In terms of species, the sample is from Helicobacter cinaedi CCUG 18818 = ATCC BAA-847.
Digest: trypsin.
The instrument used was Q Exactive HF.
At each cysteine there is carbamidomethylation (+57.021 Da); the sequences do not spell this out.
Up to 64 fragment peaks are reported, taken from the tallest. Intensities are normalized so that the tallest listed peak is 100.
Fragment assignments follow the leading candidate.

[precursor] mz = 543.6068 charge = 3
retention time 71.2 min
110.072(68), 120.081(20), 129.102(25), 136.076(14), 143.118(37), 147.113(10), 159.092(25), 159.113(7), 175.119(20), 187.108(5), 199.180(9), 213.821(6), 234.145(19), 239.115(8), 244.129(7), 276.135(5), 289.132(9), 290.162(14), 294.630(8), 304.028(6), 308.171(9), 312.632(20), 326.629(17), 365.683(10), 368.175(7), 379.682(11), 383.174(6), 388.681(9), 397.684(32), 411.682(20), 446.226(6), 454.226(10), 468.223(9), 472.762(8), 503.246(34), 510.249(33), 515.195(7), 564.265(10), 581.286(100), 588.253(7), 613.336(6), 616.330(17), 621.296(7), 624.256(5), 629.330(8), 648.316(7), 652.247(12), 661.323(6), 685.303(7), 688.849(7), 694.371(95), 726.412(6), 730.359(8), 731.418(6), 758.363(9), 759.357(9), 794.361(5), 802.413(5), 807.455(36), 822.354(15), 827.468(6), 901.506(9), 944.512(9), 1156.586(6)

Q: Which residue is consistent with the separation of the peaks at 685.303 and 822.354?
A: The difference is 137.051, which corresponds to histidine (H), residue mass 137.059.

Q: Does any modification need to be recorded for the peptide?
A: Yes, this peptide has oxidation on M5.

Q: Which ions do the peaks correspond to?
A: y1 +R 175.119, y4 +GFM 510.249, y5 +A 581.286, y6 +I 694.371, y7 +L 807.455, y8 +H 944.512, y8++ 472.762, y11++ +TM[+15.9949]E 661.323, b3 +GIH 308.171, b6 +TM[+15.9949]E 685.303, b7 +H 822.354, b7++ 411.682, b8++ +L 468.223, y2-NH3 289.132, y5-NH3 564.265, y10-CH4SO 1156.586, b3-H2O 290.162, b6-CH4SO 621.296, b7-CH4SO 758.363, a2 143.118, a7 794.361, int. HT 239.115, int. AGF 276.135, int. HTM[+15.9949]E 515.195, imm. H 110.072, imm. F 120.081

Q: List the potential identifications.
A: GIHTM[+15.9949]EHLIAGFMR
Estimated probability: 0.99
Apparently also in the isolation window: KVQEAGITWIGPDSK [z=3] - y1 147.113, y2 234.145, y4 446.226, y5 503.246, y6 616.330, b7 726.412, y7 802.413, b8 827.468